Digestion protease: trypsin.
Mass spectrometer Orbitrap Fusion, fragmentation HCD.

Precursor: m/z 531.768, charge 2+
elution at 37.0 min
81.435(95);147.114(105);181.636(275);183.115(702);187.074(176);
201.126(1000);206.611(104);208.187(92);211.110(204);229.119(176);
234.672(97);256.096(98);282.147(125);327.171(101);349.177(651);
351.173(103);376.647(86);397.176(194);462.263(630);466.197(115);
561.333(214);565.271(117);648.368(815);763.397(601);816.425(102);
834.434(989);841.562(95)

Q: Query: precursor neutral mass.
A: First m/z − 1.00728, then × 2: 1061.521 Da.

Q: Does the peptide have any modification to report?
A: None to report.

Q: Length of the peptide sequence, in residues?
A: It contains 10 residues.

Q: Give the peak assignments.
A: 147.11 (y1 +K), 349.18 (y3 +SD), 462.26 (y4 +L), 561.33 (y5 +V), 648.37 (y6 +S), 763.40 (y7 +D), 834.43 (y8 +A), 229.12 (b2 +EV), 816.43 (y8-H2O), 211.11 (b2-H2O), 282.15 (b3-H2O), 397.18 (b4-H2O), 201.13 (a2), 187.07 (int(AD))

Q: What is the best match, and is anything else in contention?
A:
  EVADSVLSDK - 99%

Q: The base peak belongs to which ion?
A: m/z 201.126 is assigned as a2, that is, the first 2 residues (EV), charge 1+, minus CO.

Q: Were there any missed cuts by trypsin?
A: There are none.